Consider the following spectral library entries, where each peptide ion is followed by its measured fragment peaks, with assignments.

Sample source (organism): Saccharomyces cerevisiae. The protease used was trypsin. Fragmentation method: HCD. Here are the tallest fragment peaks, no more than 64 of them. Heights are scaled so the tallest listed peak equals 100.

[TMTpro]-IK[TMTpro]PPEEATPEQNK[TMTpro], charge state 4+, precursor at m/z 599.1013
1023.574   8
919.515   25 <y5>
851.489   8
850.599   25 <b2>
829.494   12
828.492   12
824.460   9
822.463   18 <y4>
804.452   8 <y4-H2O>
787.427   6
757.455   8
738.443   47 <b8²⁺ M+1>
737.941   42 <b8²⁺>
729.437   26 <b8-H2O²⁺ M+1>
728.936   24 <b8-H2O²⁺>
724.445   16
723.944   14
715.929   19
693.421   40 <y3>
690.464   8
687.919   70 <b7²⁺ M+1>
687.417   61 <b7²⁺>
676.394   25 <y3-NH3>
673.420   10
651.899   81 <b6²⁺>
638.403   8
637.901   8
636.399   14
607.272   7
587.378   40 <b5²⁺>
577.997   10
565.363   69 <y2>
548.336   9 <y2-NH3>
529.305   13
524.234   6 <internal-PPEEA>
520.277   7
509.646   12
509.312   6
484.257   6
474.330   11 <b3²⁺>
470.260   7
460.262   38 <y5²⁺>
453.197   15 <internal-PPEE>
451.750   10 <y5-NH3²⁺>
451.320   61 <y1>
451.256   9 <y5-H2O²⁺>
436.744   9
436.243   7
425.804   100 <b2²⁺>
418.299   20 <b1>
388.288   31
370.722   26
356.725   26
355.161   15 <internal-PEQ>
338.209   19
314.180   22
305.214   27 <tag ion>
244.129   9
233.180   7
230.170   13
227.102   38 <internal-PE>
226.082   6
199.107   31 <internal-TP>
178.396   15
Match probability: 0.99

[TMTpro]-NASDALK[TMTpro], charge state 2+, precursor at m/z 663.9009
1172.667   100
1171.665   82
1170.658   58
1167.650   87
1166.652   86
1165.654   23
1155.645   18
1154.650   8
1152.641   9
1149.628   22
1148.643   9
1098.618   17
1023.586   10
998.730   7
910.477   8
909.537   16
892.931   7
892.457   11
877.473   28
876.473   11 <b6>
849.477   11
838.503   19
837.499   14 <y5>
775.344   7
763.390   22 <b5>
751.470   9
749.401   15
693.356   35
693.314   6
692.354   31 <b4>
655.886   19
655.393   11
635.441   21 <y3>
634.374   10
564.402   7 <y2>
555.359   8
547.273   6
490.294   10 <b2>
451.320   83 <y1>
419.257   27 <b1>
418.299   30
405.103   6
388.287   8
322.495   6
308.746   5
308.557   5
305.214   35 <tag ion>
283.070   5
278.182   8
257.640   6
253.529   5
233.180   22
230.170   49
190.678   5
178.399   46
178.392   18
173.149   6
168.962   5
149.552   7
149.541   8
149.533   17
149.524   7
149.515   8
110.071   15
Match probability: 0.95

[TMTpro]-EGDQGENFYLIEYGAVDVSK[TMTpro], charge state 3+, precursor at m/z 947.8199
1880.474   5
1570.768   5 <b11>
1457.687   33 <b10>
1440.660   5 <b10-NH3>
1429.690   4 <a10>
1344.603   34 <b9>
1271.682   7 <y9>
1211.580   6
1197.570   6
1188.561   4
1184.892   4
1181.538   45 <b8>
1153.536   5 <a8>
1142.635   6 <y8>
1112.179   5
1085.507   9
1034.470   43 <b7>
979.573   18 <y7>
975.102   4
943.468   6
943.215   12
938.963   9
938.710   12
932.208   8
922.550   5 <y6>
920.427   21 <b6>
901.787   8
895.775   4
888.780   5
851.515   18 <y5>
791.388   8 <b5>
784.376   9
752.446   29 <y4>
734.363   14 <b4>
729.345   4
672.805   19
669.352   10
654.340   4
650.293   8
637.421   16 <y3>
606.305   13 <b3>
591.273   100
590.770   6
582.268   7
577.275   5
571.351   4
568.763   5
538.352   46 <y2>
517.738   11
508.732   5
473.302   5
460.717   8
451.319   25 <y1>
427.296   5
305.214   7 <tag ion>
301.113   4 <internal-GDQ>
277.154   5 <internal-YL>
243.134   5 <internal-IE>
234.123   4
230.170   7
178.401   14
178.394   58
136.075   22 <imm. Y>
120.081   13 <imm. F>
Match probability: 0.99

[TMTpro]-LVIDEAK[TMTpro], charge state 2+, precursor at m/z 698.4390
1240.754   83
1238.745   50
1235.734   73
1234.738   67
1233.745   22
1223.735   5
1222.737   5
1220.727   5
1217.719   8
1216.724   5
1166.707   18
1163.699   10
1148.690   3
1091.663   16
978.580   48 <y6>
963.569   7
945.558   30 <b6>
936.588   18
935.586   10
917.566   5 <a6>
879.511   51 <y5>
874.521   43 <b5>
846.525   6 <a5>
835.541   10
834.539   10
766.427   55 <y4>
745.479   63 <b4>
721.454   27
704.427   4
689.435   6 <precursor-H2O²⁺>
651.401   46 <y3>
633.390   8 <y3-H2O>
630.452   37 <b3>
622.385   39
605.358   4
602.457   4 <a3>
522.358   33 <y2>
517.368   78 <b2>
508.343   26
489.373   7 <a2>
451.321   47 <y1>
432.261   4
418.299   100 <b1>
410.240   5
390.304   26 <a1>
388.289   13
361.187   35
344.197   4
315.166   6
305.215   38 <tag ion>
297.156   11
247.144   20
233.180   13
232.177   9
230.170   37
219.149   18
214.119   14
186.124   11
178.400   5
178.393   7
173.149   4
149.536   6
149.529   5
120.081   16
Match probability: 0.99

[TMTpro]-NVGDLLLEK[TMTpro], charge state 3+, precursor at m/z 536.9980
1374.644   1
1294.674   1
1288.653   2
1286.662   1
987.232   1
916.541   21 <b6>
888.547   2 <a6>
806.529   3 <y4>
803.457   62 <b5>
775.463   5 <a5>
728.620   1
726.901   2
724.895   3
724.402   3
698.092   1
693.446   22 <y3>
690.373   100 <b4>
689.371   2
657.426   1
645.425   2
623.366   2
580.362   45 <y2>
575.346   3 <b3>
564.402   3
562.351   7 <y2-H2O>
532.341   2
518.325   7 <b2>
490.328   1 <a2>
489.335   1
451.319   34 <y1>
450.316   2
421.655   1
419.257   10 <b1>
418.297   2
391.263   1 <a1>
388.287   2
347.196   2
345.690   3
337.177   1
309.613   1
305.214   5 <tag ion>
288.176   2
281.678   2 <y2-H2O²⁺>
272.123   1 <internal-VGD>
268.480   1
259.666   2
256.431   1
247.972   1
243.133   3 <internal-LE>
240.133   1
237.155   1
233.285   1
233.179   2
230.169   3
227.175   2 <internal-LL>
226.163   2 <y1²⁺>
215.138   4 <internal-LE-CO>
199.180   5 <internal-LL-CO>
178.398   14
178.392   4
173.055   2 <internal-GD>
Match probability: 0.99